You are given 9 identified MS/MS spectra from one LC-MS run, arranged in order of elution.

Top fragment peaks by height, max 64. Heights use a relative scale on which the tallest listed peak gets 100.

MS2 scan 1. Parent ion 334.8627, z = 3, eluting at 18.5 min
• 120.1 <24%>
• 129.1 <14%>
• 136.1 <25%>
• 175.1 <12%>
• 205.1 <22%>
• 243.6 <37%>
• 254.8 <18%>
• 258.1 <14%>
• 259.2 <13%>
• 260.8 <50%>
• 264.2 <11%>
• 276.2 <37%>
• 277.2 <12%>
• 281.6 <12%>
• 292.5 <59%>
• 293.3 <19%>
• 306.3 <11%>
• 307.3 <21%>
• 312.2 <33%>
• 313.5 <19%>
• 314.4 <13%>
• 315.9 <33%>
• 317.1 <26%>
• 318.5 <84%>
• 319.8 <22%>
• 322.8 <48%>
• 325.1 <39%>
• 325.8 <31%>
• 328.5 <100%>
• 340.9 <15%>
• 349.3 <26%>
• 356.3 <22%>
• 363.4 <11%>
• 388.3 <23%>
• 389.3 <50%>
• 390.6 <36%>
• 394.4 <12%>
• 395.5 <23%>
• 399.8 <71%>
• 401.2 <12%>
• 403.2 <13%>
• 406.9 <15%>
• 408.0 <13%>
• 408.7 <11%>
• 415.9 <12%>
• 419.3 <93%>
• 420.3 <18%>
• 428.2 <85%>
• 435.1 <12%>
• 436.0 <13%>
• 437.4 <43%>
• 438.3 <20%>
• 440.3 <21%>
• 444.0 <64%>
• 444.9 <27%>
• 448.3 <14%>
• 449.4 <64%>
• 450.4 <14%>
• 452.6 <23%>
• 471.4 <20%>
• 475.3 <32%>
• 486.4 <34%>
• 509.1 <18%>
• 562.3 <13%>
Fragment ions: 175.1 [y1 +R]; 276.2 [y2 +T]; 486.4 [y4 +PL]; 243.6 [y4^2+]; 356.3 [y6^2+ +PK]; 399.8 [y7^2+ +S]; 205.1 [b2 +FG]; 264.2 [a3]; 389.3 [b4 or y3]
Interpretation: FGSPKPLTR
Estimated confidence: firm
Error: +0.5 ppm; Matched intensity: 16%; Precursor neutral mass: 1001.566 Da; Residues the ladder does not order: F1-G2, P4-K5, P6-L7

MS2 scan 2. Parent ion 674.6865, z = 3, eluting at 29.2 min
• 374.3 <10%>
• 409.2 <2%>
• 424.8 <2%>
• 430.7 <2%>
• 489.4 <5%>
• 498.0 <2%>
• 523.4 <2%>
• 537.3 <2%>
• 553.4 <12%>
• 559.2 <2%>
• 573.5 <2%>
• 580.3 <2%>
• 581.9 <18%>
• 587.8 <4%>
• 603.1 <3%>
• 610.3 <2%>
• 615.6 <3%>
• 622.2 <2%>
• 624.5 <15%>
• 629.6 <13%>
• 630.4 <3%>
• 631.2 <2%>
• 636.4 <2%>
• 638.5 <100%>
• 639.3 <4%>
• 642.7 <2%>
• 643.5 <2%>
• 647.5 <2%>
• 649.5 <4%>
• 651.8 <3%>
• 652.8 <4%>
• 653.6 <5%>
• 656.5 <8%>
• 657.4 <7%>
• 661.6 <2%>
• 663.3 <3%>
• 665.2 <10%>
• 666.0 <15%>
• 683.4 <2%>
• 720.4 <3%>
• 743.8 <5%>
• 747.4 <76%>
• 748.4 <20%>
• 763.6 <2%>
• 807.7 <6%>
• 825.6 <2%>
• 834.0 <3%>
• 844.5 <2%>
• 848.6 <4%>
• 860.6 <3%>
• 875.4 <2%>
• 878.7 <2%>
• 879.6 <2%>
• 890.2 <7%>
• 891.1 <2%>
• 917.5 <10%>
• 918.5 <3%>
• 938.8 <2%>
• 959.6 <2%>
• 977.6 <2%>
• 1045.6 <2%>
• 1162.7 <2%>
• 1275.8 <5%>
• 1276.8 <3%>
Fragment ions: 537.3 [y4]; 747.4 [y6 +PL]; 374.3 [y6^2+]; 860.6 [y7 +I]; 917.5 [y8 +G]; 1045.6 [y9 +Q]; 523.4 [y9^2+]; 587.8 [y10^2+ +E]; 834.0 [y15^2+]; 649.5 [b7]; 720.4 [b8 +A]; 848.6 [b9 +Q]; 977.6 [b10 +E]; 489.4 [b10^2+]; 553.4 [b11^2+ +Q]; 581.9 [b12^2+ +G]; 1275.8 [b13 +I]; 638.5 [b13^2+]; 807.7 [b16^2+ +PLQ]; 938.8 [b18^2+ +DM[Oxidation]]; 629.6 [b13-H2O^2+]; 748.4 [y6 iso1]; 918.5 [y8 iso1]; 1276.8 [b13 iso1]
Interpretation: AAGRPPVAQEQGIPLQDM[Oxidation]K
Estimated confidence: firm
Error: +0.6 ppm; Matched intensity: 68%; Precursor neutral mass: 2021.038 Da; Residues the ladder does not order: A1-R4, P5-V7, P14-L15, D17-M18

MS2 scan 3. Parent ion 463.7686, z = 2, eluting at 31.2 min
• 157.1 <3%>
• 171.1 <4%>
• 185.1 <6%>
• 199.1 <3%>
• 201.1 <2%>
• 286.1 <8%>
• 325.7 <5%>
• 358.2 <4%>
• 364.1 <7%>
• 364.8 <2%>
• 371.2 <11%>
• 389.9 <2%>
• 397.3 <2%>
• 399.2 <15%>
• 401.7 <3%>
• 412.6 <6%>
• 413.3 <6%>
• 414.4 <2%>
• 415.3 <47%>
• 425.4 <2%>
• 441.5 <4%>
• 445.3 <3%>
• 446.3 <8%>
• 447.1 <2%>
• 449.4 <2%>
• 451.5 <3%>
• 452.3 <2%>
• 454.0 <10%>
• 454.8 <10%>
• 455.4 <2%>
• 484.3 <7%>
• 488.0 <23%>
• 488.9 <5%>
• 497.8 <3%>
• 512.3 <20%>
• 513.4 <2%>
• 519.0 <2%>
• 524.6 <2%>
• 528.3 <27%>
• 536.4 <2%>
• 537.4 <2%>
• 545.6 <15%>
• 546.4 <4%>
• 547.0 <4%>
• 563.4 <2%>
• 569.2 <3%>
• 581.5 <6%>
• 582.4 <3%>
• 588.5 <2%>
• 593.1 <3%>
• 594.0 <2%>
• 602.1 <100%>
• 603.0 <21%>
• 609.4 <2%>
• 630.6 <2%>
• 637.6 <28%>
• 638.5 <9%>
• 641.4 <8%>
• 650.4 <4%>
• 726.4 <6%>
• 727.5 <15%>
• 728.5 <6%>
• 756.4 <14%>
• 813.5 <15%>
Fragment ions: 358.2 [y4]; 415.3 [y5 +G]; 528.3 [y6 +I]; 641.4 [y7 +L]; 756.4 [y8 +D]; 813.5 [y9 +G]; 171.1 [b2 +IG]; 286.1 [b3 +D]; 399.2 [b4 +L]; 512.3 [b5 +I]; 397.3 [y5-H2O]; 371.2 [a4]; 484.3 [a5]; 454.8 [precursor-H2O^2+]; 513.4 [b5 iso1]
Interpretation: IGDLIGPGGK
Estimated confidence: firm
Error: -0.7 ppm; Matched intensity: 35%; Precursor neutral mass: 925.523 Da; Residues the ladder does not order: P7-K10

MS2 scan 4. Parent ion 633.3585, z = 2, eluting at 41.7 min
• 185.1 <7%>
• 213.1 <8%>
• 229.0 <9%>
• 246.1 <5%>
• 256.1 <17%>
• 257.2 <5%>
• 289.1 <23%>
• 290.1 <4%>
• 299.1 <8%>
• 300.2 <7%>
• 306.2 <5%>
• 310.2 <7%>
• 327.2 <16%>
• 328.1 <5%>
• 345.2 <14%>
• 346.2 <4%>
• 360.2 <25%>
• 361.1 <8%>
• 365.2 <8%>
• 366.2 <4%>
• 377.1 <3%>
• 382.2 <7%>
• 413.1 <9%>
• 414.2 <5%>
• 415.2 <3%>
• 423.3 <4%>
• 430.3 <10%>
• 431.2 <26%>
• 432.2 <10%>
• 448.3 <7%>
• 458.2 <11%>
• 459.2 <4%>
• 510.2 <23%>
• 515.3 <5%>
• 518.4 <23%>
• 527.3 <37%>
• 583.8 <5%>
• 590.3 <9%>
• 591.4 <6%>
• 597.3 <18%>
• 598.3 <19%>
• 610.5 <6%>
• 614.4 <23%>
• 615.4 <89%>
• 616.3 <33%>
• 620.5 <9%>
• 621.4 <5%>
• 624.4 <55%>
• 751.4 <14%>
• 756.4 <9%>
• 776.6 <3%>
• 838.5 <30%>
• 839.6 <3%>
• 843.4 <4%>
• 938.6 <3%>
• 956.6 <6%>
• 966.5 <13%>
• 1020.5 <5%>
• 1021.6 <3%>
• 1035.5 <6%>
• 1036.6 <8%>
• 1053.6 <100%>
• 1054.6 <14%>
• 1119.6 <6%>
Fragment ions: 310.2 [y2 +YK]; 423.3 [y3 +L]; 510.2 [y4 +S]; 751.4 [y6 +LQ]; 838.5 [y7 +S]; 966.5 [y8 +Q]; 1053.6 [y9 +S]; 527.3 [y9^2+]; 583.8 [y10^2+ +I]; 213.1 [b2 +VI]; 300.2 [b3 +S]; 515.3 [b5 +QS]; 756.4 [b7 +LQ]; 843.4 [b8 +S]; 956.6 [b9 +L]; 1119.6 [b10 +Y]; 1035.5 [y9-H2O]; 518.4 [y9-H2O^2+]; 610.5 [b6-H2O]; 938.6 [b9-H2O]; 185.1 [a2]; 624.4 [precursor-H2O^2+]; 839.6 [y7 iso1]; 1054.6 [y9 iso1]
Interpretation: VISQSLQSLYK
Estimated confidence: firm
Error: -0.2 ppm; Matched intensity: 45%; Precursor neutral mass: 1264.702 Da; Residues the ladder does not order: L6-Q7

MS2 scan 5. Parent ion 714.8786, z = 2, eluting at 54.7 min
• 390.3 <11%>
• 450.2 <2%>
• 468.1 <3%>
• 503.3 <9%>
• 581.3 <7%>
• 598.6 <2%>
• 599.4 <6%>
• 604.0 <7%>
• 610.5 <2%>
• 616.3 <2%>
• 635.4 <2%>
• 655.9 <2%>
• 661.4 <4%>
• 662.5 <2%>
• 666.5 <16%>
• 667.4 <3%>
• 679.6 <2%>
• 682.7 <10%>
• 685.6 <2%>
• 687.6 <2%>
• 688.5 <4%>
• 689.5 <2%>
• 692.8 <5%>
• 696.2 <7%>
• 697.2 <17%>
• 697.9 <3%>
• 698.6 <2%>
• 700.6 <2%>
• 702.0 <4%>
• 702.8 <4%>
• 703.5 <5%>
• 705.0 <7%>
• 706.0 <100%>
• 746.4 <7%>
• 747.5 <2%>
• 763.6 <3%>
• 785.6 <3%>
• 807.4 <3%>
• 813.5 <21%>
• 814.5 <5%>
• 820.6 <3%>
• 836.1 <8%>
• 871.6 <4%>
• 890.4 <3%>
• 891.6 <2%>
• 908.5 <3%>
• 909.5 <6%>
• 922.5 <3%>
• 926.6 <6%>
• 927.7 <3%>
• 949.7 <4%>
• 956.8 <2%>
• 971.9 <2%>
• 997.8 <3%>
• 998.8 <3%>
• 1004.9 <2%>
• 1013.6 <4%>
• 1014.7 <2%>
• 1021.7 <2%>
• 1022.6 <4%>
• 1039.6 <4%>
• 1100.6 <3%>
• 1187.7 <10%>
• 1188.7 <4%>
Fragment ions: 390.3 [y3 +SQR]; 666.5 [y5 +YL]; 813.5 [y6 +F]; 1013.6 [y8 +SL]; 1100.6 [y9 +S]; 1187.7 [y10 +S]; 763.6 [b7]; 1039.6 [b9 +YL]; 599.4 [b6-NH3]; 746.4 [b7-NH3]; 1022.6 [b9-NH3]; 503.3 [b5 or y4]; 706.0 [precursor-H2O^2+]; 667.4 [y5 iso1]; 747.5 [b7-NH3 iso1]; 814.5 [y6 iso1]; 1014.7 [y8 iso1]; 1188.7 [y10 iso1]
Interpretation: QLSSSLFYLSQR
Estimated confidence: firm
Error: +1.2 ppm; Matched intensity: 54%; Precursor neutral mass: 1427.743 Da; Residues the ladder does not order: Q1-L2, S5-L6, Y8-L9, S10-R12

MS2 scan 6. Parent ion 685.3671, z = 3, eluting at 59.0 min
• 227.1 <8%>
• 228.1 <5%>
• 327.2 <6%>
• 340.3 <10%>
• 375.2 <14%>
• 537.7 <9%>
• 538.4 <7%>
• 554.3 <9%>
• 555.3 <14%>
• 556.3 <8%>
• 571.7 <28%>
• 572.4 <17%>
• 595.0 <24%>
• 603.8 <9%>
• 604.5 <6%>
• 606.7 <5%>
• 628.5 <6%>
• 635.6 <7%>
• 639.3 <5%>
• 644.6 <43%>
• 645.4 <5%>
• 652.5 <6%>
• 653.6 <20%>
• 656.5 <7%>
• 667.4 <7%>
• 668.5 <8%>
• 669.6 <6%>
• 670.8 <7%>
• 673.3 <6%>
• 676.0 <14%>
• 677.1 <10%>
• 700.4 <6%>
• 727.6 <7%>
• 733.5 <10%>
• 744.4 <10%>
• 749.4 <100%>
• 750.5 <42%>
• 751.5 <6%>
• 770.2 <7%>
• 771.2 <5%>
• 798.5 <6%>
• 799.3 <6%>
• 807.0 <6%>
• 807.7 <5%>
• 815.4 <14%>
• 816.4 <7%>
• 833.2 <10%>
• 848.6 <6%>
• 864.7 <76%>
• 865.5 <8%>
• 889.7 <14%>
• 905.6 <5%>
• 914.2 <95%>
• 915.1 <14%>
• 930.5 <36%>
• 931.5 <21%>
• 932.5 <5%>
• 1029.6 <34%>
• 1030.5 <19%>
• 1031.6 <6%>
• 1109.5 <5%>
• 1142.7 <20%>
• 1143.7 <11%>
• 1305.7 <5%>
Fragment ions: 375.2 [y3 +EAR]; 749.4 [y6 +PNY]; 848.6 [y7 +V]; 807.0 [y14^2+]; 864.7 [y15^2+ +D]; 914.2 [y16^2+ +V]; 327.2 [b3 +NLV]; 555.3 [b5 +DI]; 603.8 [b11^2+]; 1305.7 [b12 +V]; 653.6 [b12^2+]; 595.0 [b11-H2O^2+]; 644.6 [b12-H2O^2+]
Interpretation: NLVDIKPPDITVPNYEAR
Estimated confidence: firm
Error: -2.4 ppm; Matched intensity: 43%; Precursor neutral mass: 2053.079 Da; Residues the ladder does not order: N1-L2, K6-T11, P13-Y15, E16-R18

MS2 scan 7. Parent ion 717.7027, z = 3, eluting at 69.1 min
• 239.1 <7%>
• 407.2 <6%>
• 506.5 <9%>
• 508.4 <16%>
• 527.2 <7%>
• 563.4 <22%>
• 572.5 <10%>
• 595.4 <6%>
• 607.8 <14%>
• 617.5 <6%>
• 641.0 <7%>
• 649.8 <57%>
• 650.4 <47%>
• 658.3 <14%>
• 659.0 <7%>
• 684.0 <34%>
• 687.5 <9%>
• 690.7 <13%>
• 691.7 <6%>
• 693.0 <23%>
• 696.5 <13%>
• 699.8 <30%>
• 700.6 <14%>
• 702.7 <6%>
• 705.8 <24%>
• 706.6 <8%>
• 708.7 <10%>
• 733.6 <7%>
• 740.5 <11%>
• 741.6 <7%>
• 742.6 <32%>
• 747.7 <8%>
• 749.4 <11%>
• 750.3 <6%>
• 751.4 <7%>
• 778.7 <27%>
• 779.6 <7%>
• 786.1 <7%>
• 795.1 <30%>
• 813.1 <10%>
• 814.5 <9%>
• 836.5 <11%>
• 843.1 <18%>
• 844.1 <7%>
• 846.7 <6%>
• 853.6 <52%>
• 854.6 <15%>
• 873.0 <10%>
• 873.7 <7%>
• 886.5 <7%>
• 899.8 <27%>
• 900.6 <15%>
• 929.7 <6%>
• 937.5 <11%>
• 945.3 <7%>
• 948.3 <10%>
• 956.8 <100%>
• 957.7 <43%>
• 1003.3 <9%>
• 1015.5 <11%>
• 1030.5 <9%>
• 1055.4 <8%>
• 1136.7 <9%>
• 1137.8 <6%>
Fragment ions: 407.2 [y3 +LM[Oxidation]K]; 506.5 [y4 +V]; 563.4 [y5 +G]; 650.4 [y6 +S]; 749.4 [y7 +V]; 836.5 [y8 +S]; 937.5 [y9 +T]; 886.5 [b8]; 1030.5 [b10 +SG]; 572.5 [b11^2+ +L]; 607.8 [b12^2+ +A]; 658.3 [b13^2+ +T]; 751.4 [b15^2+ +SV]; 795.1 [b16^2+ +S]; 873.0 [b18^2+ +GV]; 929.7 [b19^2+ +L]; 1003.3 [b20^2+ +M[Oxidation]]; 693.0 [b14-H2O^2+]; 742.6 [b15-H2O^2+]; 786.1 [b16-H2O^2+]; 814.5 [b17-H2O^2+]; 750.3 [y7 iso1]
Interpretation: IPETM[Oxidation]NAISGLATSVSGVLM[Oxidation]K
Estimated confidence: firm
Error: -4.7 ppm; Matched intensity: 31%; Precursor neutral mass: 2150.086 Da; Residues the ladder does not order: I1-I8, S9-G10

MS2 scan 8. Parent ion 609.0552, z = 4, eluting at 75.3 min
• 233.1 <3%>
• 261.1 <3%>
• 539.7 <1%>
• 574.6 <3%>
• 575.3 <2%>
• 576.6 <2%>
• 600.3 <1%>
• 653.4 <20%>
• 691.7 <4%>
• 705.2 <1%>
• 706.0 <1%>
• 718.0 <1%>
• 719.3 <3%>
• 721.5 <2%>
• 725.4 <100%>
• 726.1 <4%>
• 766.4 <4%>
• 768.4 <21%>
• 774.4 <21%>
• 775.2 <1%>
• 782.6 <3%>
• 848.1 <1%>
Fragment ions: 574.6 [y5]; 691.7 [y17^3+]; 725.4 [y18^3+ +T]; 774.4 [y19^3+ +F]; 261.1 [b2 +LF]; 768.4 [y19-H2O^3+]; 782.6 [b13-H2O^2+]; 233.1 [a2]; 653.4 [y16^3+ or b11-H2O^2+]
Interpretation: LFTDDRLYADIEEMFADLKK
Estimated confidence: good
Error: -0.7 ppm; Matched intensity: 87%; Precursor neutral mass: 2432.192 Da; Residues the ladder does not order: D4-F15, A16-K20

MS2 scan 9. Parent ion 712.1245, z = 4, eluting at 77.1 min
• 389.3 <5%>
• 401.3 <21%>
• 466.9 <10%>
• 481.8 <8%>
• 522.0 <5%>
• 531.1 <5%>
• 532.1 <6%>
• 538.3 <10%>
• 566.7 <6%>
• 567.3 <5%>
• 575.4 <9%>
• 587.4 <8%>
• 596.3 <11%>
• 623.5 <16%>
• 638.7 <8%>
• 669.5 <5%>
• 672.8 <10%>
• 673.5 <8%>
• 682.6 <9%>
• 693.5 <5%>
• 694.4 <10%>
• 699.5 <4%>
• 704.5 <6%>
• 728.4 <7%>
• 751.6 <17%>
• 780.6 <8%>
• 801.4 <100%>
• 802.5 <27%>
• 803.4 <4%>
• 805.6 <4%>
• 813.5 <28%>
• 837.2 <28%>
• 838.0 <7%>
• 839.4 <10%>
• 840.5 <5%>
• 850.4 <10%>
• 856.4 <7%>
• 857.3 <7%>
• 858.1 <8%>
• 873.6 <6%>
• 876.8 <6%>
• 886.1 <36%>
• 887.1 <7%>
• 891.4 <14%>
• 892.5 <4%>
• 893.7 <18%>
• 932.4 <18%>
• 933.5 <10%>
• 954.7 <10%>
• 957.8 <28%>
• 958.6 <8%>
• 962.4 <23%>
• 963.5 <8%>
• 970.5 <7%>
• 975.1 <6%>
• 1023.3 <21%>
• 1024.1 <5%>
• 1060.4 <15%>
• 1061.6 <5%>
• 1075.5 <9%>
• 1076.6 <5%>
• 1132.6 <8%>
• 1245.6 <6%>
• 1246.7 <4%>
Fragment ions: 389.3 [y3 +TLR]; 575.4 [y4 +W]; 704.5 [y5 +E]; 801.4 [y6 +P]; 401.3 [y6^2+]; 932.4 [y7 +M]; 466.9 [y7^2+]; 1060.4 [y8 +Q]; 587.4 [y9^2+ +L]; 751.6 [y12^2+ +SQL]; 886.1 [y15^2+ +GIV]; 532.1 [b5]; 728.4 [b7 +PV]; 891.4 [b8 +Y]; 962.4 [b9 +A]; 1075.5 [b10 +I]; 1132.6 [b11 +G]; 1245.6 [b12 +I]; 623.5 [b12^2+]; 672.8 [b13^2+ +V]; 780.6 [b15^2+ +SQ]; 837.2 [b16^2+ +L]; 893.7 [b17^2+ +L]; 957.8 [b18^2+ +Q]; 1023.3 [b19^2+ +M]; 802.5 [y6 iso1]; 892.5 [b8 iso1]; 933.5 [y7 iso1]; 963.5 [b9 iso1]; 1061.6 [y8 iso1]; 1076.6 [b10 iso1]; 1246.7 [b12 iso1]
Interpretation: ISESDPVYAIGIVSQLLQMPEWTLR
Estimated confidence: firm
Error: -1.5 ppm; Matched intensity: 68%; Precursor neutral mass: 2844.469 Da; Residues the ladder does not order: I1-D5, P6-V7, S14-Q15, T23-R25

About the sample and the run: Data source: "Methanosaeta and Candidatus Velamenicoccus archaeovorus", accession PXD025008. Conditions of this sample: run type: fraction series; organism: Methanosaeta and Candidatus Velamenicoccus archaeovorus (enrichment culture); material: cells; medium: methanogenic medium with limonene as carbon source; fraction: gel slice 10. Enzyme used for proteolysis: trypsin. Spectra from LTQ Orbitrap Velos, fragmentation method CID. Low-resolution MS/MS; allow 0.5 m/z on fragment masses.